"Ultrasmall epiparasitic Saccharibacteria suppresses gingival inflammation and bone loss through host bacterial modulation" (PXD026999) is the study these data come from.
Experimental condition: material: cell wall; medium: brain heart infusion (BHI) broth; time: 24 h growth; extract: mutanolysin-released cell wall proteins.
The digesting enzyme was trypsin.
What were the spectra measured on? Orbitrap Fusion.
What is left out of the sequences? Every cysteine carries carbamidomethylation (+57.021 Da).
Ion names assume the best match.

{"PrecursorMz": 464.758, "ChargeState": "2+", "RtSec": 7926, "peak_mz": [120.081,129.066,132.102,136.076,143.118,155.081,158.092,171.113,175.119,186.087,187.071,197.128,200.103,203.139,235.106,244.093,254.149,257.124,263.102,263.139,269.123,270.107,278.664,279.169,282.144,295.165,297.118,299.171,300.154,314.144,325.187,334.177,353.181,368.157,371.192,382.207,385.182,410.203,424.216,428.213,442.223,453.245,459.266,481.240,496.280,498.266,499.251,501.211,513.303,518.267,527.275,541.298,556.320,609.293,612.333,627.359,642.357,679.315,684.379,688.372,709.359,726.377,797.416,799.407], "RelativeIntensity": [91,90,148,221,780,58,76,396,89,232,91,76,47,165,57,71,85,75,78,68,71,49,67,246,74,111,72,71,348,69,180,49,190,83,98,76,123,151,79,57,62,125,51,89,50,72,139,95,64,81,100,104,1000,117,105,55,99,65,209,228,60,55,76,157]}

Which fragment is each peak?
[(132.102, "y(1) +L"), (203.139, "y(2) +A"), (171.113, "b(2) +GI"), (300.154, "b(3) +E"), (541.298, "b(6) +LGA"), (612.333, "b(7) +A"), (726.377, "b(8) +N"), (797.416, "b(9) +A"), (299.171, "y(3)-18"), (371.192, "y(4)-17"), (499.251, "y(6)-17"), (282.144, "b(3)-18"), (143.118, "a(2)"), (513.303, "a(6)"), (200.103, "internal-GAA"), (257.124, "internal-AAN"), (314.144, "internal-GAAN")]

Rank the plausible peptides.
* GIELGAANAL (confidence 99%)

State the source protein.
Enolase (eno, A0A2X0U5Q7), residues 344 to 353.